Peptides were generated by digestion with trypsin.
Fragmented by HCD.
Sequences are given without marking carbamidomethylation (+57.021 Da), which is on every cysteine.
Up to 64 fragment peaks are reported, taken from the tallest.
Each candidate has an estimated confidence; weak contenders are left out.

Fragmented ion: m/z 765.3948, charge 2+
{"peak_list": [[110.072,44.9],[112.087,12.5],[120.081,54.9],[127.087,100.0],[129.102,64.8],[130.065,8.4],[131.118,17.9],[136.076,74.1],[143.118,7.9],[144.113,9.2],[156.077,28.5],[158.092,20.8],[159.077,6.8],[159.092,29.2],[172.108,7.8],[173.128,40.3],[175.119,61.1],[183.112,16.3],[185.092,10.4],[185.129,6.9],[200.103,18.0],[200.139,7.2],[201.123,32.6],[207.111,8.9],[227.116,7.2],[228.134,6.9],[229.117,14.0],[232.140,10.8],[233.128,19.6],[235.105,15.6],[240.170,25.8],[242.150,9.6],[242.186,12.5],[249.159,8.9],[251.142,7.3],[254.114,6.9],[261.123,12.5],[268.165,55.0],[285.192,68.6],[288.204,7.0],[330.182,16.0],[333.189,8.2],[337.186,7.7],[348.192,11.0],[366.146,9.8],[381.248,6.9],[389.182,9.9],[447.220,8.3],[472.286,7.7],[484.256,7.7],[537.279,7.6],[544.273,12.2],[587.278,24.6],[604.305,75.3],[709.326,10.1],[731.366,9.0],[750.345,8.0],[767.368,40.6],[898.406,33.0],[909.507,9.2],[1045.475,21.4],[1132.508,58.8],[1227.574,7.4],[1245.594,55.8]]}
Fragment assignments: [(175.119, "y1"), (232.140, "y2"), (333.189, "y3"), (604.305, "y6"), (767.368, "y7"), (898.406, "y8"), (1045.475, "y9"), (1132.508, "y10"), (1245.594, "y11"), (285.192, "b2"), (158.092, "y1-NH3"), (587.278, "y6-NH3"), (750.345, "y7-NH3"), (1227.574, "y11-H2O"), (268.165, "b2-NH3"), (381.248, "b3-NH3"), (159.077, "int. TG"), (173.128, "int. LS-CO"), (183.112, "int. LS-H2O"), (185.092, "int. PS"), (201.123, "int. LS"), (207.111, "int. SF-CO"), (233.128, "int. YP-CO"), (235.105, "int. SF"), (261.123, "int. YP"), (330.182, "int. LSF-H2O"), (348.192, "int. LSF"), (366.146, "int. SFM"), (112.087, "R-NH3 immonium"), (120.081, "F immonium"), (136.076, "Y immonium")]
What it could be: {"IK(carb)LSFMYPSSTGR": 0.75, "(carb)-IKLSFMYPSSTGR": 0.15}
The peaks do not settle the modification site.
Neutral mass: 1528.775 Da